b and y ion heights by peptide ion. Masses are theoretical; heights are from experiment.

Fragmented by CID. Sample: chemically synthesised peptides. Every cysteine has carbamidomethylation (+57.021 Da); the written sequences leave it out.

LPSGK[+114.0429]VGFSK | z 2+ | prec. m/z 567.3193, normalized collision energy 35
211.144; 1 b2
234.145; 2 y2
355.198; 2 b4
381.213; 2 y3
418.735; 1 y7^2
438.235; 7 y4
462.251; 6 y8^2
494.267; 2 b9^2
510.777; 100 y9^2
537.303; 6 y5
597.336; 2 b5
696.404; 3 b6
753.425; 1 b7
779.441; 2 y6
836.462; 5 y7
900.494; 2 b8
923.495; 12 y8
987.526; 3 b9
1020.547; 3 y9

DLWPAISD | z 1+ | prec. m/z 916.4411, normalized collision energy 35
334.161; 2 y3
415.198; 4 b3
502.251; 78 y5
512.250; 2 b4
583.287; 8 b5
688.330; 17 y6
696.372; 100 b6
783.404; 23 b7
801.414; 2 y7

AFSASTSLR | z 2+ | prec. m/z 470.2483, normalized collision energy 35
175.119; 5 y1
219.113; 28 b2
288.203; 10 y2
306.145; 10 b3
361.196; 5 y7^2
375.235; 14 y3
377.182; 12 b4
434.730; 6 y8^2
464.214; 2 b5
476.283; 17 y4
563.315; 53 y5
565.262; 6 b6
634.352; 19 y6
652.294; 2 b7
721.384; 100 y7
765.378; 3 b8

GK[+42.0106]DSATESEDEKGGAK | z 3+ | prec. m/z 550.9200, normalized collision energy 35
228.134; 7 b2
343.161; 4 b3
460.288; 3 y5
525.241; 2 y10^2
531.715; 5 b10^2
575.765; 5 y11^2
611.283; 5 y12^2
654.799; 13 y13^2
704.357; 3 y7
712.313; 100 y14^2
920.432; 1 y9

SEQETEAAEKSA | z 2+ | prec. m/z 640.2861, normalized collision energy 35
217.082; 3 b2
305.182; 16 y3
345.140; 4 b3
434.225; 13 y4
474.183; 11 b4
505.262; 17 y5
532.249; 36 y10^2
552.246; 17 b10^2
575.231; 8 b5
576.299; 19 y6
595.762; 100 b11^2
596.770; 5 y11^2
704.273; 14 b6
705.341; 13 y7
775.310; 18 b7
806.389; 14 y8
846.348; 18 b8
935.432; 12 y9
975.390; 38 b9
1063.490; 10 y10
1103.485; 28 b10